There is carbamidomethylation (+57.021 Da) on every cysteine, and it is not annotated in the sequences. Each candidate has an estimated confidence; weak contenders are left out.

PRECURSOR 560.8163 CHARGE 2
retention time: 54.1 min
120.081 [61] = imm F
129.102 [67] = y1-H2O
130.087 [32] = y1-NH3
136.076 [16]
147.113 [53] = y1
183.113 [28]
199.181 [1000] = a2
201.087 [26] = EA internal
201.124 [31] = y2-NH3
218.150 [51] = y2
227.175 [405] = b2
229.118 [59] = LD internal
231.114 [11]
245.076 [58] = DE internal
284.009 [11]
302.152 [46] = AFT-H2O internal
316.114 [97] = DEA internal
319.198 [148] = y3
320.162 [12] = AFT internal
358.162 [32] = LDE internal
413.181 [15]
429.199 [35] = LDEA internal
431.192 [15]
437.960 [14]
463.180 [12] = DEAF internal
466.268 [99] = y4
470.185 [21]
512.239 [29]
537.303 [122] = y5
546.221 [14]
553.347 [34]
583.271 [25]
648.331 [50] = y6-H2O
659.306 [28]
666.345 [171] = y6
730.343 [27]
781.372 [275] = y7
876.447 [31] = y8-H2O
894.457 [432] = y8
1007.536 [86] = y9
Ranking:
- ILLDEAFTAK	confident
PTMs: none; Elemental formula: C52H85N11O16; Calculated mass: 1119.6176 Da; Bond coverage: 9 of 9; Taxon: Homo sapiens; Order not shown by the fragments: none

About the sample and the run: In terms of species, the sample is from Homo sapiens. Fragmentation method: HCD.